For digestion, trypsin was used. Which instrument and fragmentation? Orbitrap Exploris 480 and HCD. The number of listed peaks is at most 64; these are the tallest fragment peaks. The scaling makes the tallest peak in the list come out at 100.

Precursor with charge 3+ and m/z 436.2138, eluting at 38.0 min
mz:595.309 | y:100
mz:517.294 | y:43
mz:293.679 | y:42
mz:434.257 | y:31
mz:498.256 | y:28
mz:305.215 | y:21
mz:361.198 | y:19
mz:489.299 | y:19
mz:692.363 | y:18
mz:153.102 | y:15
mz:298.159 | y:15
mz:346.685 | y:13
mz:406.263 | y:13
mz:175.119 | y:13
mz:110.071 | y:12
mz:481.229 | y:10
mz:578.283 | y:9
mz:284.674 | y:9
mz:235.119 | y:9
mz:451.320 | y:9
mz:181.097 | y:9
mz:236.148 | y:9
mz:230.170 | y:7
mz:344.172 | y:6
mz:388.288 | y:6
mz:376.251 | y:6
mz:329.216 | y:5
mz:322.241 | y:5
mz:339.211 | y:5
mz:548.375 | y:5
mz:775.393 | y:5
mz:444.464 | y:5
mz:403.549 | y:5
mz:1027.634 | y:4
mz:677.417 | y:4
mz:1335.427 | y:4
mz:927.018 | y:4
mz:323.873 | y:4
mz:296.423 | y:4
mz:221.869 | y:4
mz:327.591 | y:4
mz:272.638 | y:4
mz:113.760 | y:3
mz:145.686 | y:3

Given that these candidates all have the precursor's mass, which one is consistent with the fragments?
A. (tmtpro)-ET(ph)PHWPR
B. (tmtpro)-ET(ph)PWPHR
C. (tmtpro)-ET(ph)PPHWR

C, that is, (tmtpro)-ET(ph)PPHWR. b and y ion matches: 6 for A, 6 for B and 8 for C.

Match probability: 99%
Peak assignments:
175.119  y_1
361.198  y_2
498.256  y_3
595.309  y_4
298.159  y_4(2+)
692.363  y_5
346.685  y_5(2+)
434.257  b_1
344.172  y_2-NH3
481.229  y_3-NH3
578.283  y_4-NH3
775.393  y_6-H3PO4
517.294  b_2-H3PO4
406.263  a_1
235.119  internal-PH
110.071  immonium H
305.215  intact tag